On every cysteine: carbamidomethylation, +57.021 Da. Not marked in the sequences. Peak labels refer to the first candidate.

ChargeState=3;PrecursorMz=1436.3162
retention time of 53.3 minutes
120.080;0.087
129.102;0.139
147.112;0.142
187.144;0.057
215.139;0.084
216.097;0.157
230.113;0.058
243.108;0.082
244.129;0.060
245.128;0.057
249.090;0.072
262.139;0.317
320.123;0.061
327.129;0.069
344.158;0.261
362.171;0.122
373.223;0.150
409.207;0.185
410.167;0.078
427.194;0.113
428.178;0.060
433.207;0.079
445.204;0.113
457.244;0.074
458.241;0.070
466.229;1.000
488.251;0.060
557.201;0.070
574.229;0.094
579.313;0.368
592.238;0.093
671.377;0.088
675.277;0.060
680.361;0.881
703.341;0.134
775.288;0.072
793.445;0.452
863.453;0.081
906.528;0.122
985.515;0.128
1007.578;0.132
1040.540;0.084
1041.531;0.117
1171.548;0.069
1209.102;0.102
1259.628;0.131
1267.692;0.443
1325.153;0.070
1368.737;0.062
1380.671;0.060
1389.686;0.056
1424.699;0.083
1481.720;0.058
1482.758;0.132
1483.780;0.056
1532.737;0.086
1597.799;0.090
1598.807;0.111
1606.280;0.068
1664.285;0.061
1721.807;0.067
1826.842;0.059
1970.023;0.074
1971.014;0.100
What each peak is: 120.08 = Imm-F | 129.10 = y1-H2O | 147.11 = y1 | 187.14 = internal-TI-CO | 215.14 = internal-TI | 216.10 = b2 | 230.11 = internal-QT | 243.11 = internal-NQ | 244.13 = y2-H2O | 245.13 = internal-PF | 249.09 = internal-TM(+15.99) | 262.14 = y2 | 320.12 = internal-GFD | 327.13 = b3-NH3 | 344.16 = b3 | 362.17 = internal-TPY | 373.22 = internal-PFK | 409.21 = y3 | 427.19 = b4-H2O | 428.18 = b4-NH3 | 433.21 = internal-IGFD | 445.20 = b4 | 466.23 = y4 | 488.25 = internal-PFKD | 574.23 = b5-H2O | 579.31 = y5 | 592.24 = b5 | 675.28 = b6-CH4SO | 680.36 = y6 | 703.34 = internal-PFKDNT | 793.45 = y7 | 863.45 = y15 2+ | 906.53 = y8 | 985.52 = y17 2+ | 1007.58 = y9 | 1040.54 = y18-H2O 2+ | 1209.10 = y21 2+ | 1259.63 = y22 2+ | 1267.69 = y11 | 1325.15 = y23 2+ | 1368.74 = y12 | 1380.67 = y24-NH3 2+ | 1424.70 = y25 2+ | 1481.72 = y26 2+ | 1597.80 = y14 | 1598.81 = y14 iso1 | 1970.02 = y17 | 1971.01 = y17 iso1
Candidate: TNQTM(+15.99)M(+15.99)QDDFTNAQMTGFDQPFKDNTPYTIITIGFDK
Certainty: tentative
Other candidates: TNQTM(+15.99)M(+15.99)QDDFTNAQMTGFDQPFKDNTPYTIITLGFDK [tentative]
Measured neutral mass: 4305.927 Da

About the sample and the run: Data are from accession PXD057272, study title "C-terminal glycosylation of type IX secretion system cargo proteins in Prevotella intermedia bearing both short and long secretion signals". The sample was sourced from Prevotella intermedia ATCC 25611 = DSM 20706. Proteolysis: trypsin. The data come from Orbitrap Fusion Lumos.